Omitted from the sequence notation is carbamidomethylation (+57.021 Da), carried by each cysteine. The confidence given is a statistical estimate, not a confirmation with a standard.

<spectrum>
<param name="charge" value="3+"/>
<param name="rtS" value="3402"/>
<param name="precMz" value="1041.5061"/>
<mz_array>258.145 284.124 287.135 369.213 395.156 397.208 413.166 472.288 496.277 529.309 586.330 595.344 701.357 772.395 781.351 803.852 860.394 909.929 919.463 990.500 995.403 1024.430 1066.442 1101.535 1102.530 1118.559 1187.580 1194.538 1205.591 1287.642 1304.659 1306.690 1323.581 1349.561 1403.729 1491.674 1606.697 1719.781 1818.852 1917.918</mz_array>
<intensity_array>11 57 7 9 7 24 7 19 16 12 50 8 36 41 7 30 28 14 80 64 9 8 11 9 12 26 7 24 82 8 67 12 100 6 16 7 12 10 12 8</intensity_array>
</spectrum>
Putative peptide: SAVAN[Deamidated]AEHNEGLEPADLVVSQAFADGGPSLR
Confidence: more likely than not, 80%
Alternative assignments: SAVANAEHN[Deamidated]EGLEPADLVVSQAFADGGPSLR [less likely, 15%]
These differ only in where the modification sits.
Protein match: Large ribosomal subunit protein uL22 (rplV, P73315); Protein positions: 60-90
Annotation for the leading candidate: 258.145 [b3], 284.124 [PAD internal], 287.135 [SQA internal], 397.208 [GLEP internal], 413.166 [EPAD internal], 472.288 [y4], 496.277 [PADLV internal], 529.309 [y5], 586.330 [y6], 595.344 [PADLVV internal], 701.357 [y7], 772.395 [y8], 781.351 [b8], 803.852 [b16^2], 860.394 [b17^2], 909.929 [b18^2], 919.463 [y9], 990.500 [y10], 1024.430 [b10], 1101.535 [y11-17], 1102.530 [b22^2], 1118.559 [y11], 1187.580 [y12-18], 1194.538 [b12], 1205.591 [y12], 1287.642 [y13-17], 1304.659 [y13], 1323.581 [b13], 1403.729 [y14], 1491.674 [b15], 1606.697 [b16], 1719.781 [b17], 1818.852 [b18], 1917.918 [b19]

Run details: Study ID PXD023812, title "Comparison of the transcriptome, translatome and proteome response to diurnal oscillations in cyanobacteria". Derived from Synechocystis sp. PCC 6803 substr. GT-I. Sample conditions: strain: PCC 6803 substrain GT-I; material: cells; medium: BG-11; setting: turbidostat photobioreactor, artificial day-night light regime, 7% CO2. The peptides come from proteins digested with trypsin. Recorded with HCD fragmentation (instrument: Q Exactive HF).